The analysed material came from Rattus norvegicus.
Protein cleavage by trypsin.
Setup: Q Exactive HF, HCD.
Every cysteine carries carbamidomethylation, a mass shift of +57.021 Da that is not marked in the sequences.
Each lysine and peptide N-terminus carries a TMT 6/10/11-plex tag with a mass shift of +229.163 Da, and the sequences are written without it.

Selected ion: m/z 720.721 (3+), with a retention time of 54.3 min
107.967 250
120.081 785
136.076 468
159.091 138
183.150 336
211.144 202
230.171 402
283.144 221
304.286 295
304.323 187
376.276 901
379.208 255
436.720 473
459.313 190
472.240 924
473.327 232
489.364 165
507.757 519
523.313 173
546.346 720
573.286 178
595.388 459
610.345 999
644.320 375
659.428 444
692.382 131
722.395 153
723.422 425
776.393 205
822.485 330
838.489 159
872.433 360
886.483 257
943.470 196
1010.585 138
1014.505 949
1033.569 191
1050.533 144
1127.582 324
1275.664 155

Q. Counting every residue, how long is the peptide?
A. Length: 15 residues.

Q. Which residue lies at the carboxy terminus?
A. Lysine, K.

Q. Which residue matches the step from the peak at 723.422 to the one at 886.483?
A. The peaks are 163.061 apart, matching tyrosine (Y) with residue mass 163.063.

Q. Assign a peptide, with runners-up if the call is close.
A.
#1 NNDALDAALFYLSM(ox)K [99%]

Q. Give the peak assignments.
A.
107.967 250 ?
120.081 785 F immonium
136.076 468 Y immonium
159.091 138 ?
183.150 336 ?
211.144 202 ?
230.171 402 whole tag
283.144 221 ?
304.286 295 ?
304.323 187 ?
376.276 901 y1
379.208 255 ?
436.720 473 ?
459.313 190 y2-CH4SO
472.240 924 ?
473.327 232 ?
489.364 165 ?
507.757 519 ?
523.313 173 y2
546.346 720 y3-CH4SO
573.286 178 b3
595.388 459 ?
610.345 999 y3
644.320 375 b4
659.428 444 y4-CH4SO
692.382 131 ?
722.395 153 ?
723.422 425 y4
776.393 205 ?
822.485 330 ?
838.489 159 ?
872.433 360 b6
886.483 257 y5
943.470 196 b7
1010.585 138 ?
1014.505 949 b8
1033.569 191 y6
1050.533 144 ?
1127.582 324 b9
1275.664 155 ?

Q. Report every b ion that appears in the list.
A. b3, b4, b6, b7, b8 and b9.